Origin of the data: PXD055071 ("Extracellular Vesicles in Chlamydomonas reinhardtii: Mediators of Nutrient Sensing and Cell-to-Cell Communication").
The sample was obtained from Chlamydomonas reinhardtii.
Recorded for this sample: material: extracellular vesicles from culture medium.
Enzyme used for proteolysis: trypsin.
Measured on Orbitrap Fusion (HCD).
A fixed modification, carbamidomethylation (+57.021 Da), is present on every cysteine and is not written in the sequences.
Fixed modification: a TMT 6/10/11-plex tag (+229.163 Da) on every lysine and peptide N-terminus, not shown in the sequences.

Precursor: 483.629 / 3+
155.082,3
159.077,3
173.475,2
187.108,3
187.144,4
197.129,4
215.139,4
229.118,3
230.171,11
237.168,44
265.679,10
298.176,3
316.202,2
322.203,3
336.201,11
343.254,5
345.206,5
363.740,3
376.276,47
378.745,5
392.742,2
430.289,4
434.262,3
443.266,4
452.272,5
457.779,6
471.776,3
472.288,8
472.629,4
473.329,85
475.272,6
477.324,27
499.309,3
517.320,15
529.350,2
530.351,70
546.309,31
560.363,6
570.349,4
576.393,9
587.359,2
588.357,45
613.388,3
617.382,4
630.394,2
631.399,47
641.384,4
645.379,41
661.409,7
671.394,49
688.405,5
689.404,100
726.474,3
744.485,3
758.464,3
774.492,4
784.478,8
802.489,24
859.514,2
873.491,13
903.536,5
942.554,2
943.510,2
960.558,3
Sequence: SSAAVIDVTK
Assignment confidence: high
Chemical formula: C58[13C]8H115N13[15N]2O20
Matched intensity: 22%
Protein: Large ribosomal subunit protein uL15/eL18 domain-containing protein (CHLRE_02g115200v5, A8I2T0)
Location: 95-104
Precursor neutral mass: 1447.865 Da
Peak annotations: tag ion (230.171); y1 (376.276); b3 (475.272); y2 (477.324); b4 (546.309); y3 (576.393); a5 (617.382); b5 (645.379); b6 (758.464); b7 (873.491)